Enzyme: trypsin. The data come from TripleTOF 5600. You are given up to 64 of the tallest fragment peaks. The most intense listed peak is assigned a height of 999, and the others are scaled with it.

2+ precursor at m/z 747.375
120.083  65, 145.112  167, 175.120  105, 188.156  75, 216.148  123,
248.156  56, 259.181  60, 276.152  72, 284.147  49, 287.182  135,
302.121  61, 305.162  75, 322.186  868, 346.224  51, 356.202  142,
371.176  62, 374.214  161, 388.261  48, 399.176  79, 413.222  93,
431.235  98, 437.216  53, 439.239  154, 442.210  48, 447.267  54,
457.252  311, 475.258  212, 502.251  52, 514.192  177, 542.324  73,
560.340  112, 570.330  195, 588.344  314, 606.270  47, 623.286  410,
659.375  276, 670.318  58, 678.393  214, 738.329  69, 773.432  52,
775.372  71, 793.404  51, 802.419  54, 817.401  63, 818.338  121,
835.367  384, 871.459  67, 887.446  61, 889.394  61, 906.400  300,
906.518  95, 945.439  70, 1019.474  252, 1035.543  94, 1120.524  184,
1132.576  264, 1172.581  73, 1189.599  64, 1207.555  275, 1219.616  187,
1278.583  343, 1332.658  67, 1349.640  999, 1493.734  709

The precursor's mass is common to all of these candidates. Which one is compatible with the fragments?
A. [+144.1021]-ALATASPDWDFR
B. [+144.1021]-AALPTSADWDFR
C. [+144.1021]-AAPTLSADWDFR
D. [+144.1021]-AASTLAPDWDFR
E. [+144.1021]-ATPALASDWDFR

D fits best.

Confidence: 99%
Peak identities:
| m/z | ion |
|---|---|
| 120.083 | imm F |
| 175.120 | y1 |
| 216.148 | b1 |
| 287.182 | b2 |
| 305.162 | y2-NH3 |
| 322.186 | y2 |
| 346.224 | a3 |
| 356.202 | b3-H2O |
| 374.214 | b3 |
| 437.216 | y3 |
| 447.267 | a4 |
| 457.252 | b4-H2O |
| 475.258 | b4 |
| 514.192 | int. PDWD |
| 570.330 | b5-H2O |
| 588.344 | b5 |
| 606.270 | y4-NH3 |
| 623.286 | y4 |
| 659.375 | b6 |
| 738.329 | y5 |
| 818.338 | y6-NH3 |
| 835.367 | y6 |
| 871.459 | b8 |
| 889.394 | y7-NH3 |
| 906.400 | y7 |
| 1019.474 | y8 |
| 1120.524 | y9 |
| 1172.581 | b10 |
| 1207.555 | y10 |
| 1278.583 | y11 |
| 1493.734 | p |